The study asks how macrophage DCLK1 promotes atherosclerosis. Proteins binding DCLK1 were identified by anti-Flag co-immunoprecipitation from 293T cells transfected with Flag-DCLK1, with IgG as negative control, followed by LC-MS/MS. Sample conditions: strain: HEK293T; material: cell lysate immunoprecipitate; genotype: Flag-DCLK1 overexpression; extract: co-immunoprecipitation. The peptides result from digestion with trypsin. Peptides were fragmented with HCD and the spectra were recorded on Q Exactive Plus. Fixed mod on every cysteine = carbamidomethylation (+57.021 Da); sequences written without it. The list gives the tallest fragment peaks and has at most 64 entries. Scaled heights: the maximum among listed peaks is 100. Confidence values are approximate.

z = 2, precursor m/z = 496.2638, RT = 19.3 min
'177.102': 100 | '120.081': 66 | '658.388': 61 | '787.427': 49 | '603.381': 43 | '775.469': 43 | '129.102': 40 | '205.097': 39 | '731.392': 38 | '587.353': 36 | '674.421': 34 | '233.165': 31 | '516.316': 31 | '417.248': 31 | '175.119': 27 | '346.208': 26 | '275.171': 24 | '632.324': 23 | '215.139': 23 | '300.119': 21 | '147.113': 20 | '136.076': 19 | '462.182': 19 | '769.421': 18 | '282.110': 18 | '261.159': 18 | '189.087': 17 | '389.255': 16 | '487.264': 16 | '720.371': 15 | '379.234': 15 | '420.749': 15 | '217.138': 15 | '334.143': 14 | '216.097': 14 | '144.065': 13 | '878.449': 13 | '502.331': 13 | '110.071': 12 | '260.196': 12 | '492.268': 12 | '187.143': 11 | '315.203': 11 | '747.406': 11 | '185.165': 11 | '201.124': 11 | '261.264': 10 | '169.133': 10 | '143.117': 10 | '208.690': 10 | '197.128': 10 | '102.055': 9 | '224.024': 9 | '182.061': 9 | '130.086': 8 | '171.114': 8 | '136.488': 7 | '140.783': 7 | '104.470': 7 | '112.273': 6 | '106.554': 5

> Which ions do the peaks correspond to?
102.055 -> Imm-E | 120.081 -> Imm-F | 129.102 -> y1-H2O+ | 130.086 -> y1-NH3+ | 143.117 -> internal AV-CO | 147.113 -> y1+ | 171.114 -> internal AV | 177.102 -> a2+ | 201.124 -> y2-NH3+ | 205.097 -> b2+ | 275.171 -> y3+ | 334.143 -> b3+ | 346.208 -> y4+ | 417.248 -> y5+ | 487.264 -> precursor-H2O++ | 516.316 -> y6+ | 587.353 -> y7+ | 658.388 -> y8+ | 769.421 -> y9-H2O+ | 787.427 -> y9+

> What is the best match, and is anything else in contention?
GFEAAVAAGAK (99%)

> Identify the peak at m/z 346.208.
The ion at m/z 346.208 is y4+, corresponding to the last 4 residues (AGAK), charge 1+.

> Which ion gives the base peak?
The peak at m/z 177.102 is a2+: the first 2 residues (GF), charge 1+, minus CO.